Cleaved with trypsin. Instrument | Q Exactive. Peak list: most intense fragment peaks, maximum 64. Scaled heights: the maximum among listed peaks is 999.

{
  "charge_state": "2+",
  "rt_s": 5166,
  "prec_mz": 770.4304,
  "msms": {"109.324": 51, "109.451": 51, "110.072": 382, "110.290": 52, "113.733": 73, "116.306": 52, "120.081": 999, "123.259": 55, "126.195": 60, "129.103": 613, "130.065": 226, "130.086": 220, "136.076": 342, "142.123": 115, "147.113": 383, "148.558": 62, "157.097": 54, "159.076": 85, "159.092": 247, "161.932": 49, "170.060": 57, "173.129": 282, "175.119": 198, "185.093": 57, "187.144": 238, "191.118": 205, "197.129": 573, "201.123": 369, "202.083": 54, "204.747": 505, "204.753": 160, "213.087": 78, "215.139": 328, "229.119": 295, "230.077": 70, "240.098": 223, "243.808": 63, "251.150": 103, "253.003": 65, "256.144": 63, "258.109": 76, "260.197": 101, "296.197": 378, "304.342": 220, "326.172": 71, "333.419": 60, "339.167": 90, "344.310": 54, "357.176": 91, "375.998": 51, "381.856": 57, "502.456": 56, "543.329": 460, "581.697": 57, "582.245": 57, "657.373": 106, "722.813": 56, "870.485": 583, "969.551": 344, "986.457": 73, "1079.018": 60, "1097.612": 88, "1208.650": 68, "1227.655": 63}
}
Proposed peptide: LTVEQVVNNPWIK (prob. 99%)
Modifications: none
Calculated mass: 1538.8457 Da
Error: +0.4 ppm
Share of listed intensity explained: 43%
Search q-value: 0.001
Order taken from the database: L1-T2, V3-E4, V7-N8, P10-W11
Assignments:
mz,ion
129.103,y1-H2O
130.086,y1-NH3
147.113,y1
159.092,imm(W)
187.144,a2
197.129,b2-H2O
215.139,b2
260.197,y2
296.197,b3-H2O
339.167,int. VEQ-H2O
357.176,int. VEQ
543.329,y4
657.373,y5
870.485,y7
969.551,y8
1097.612,y9
1208.650,y10-H2O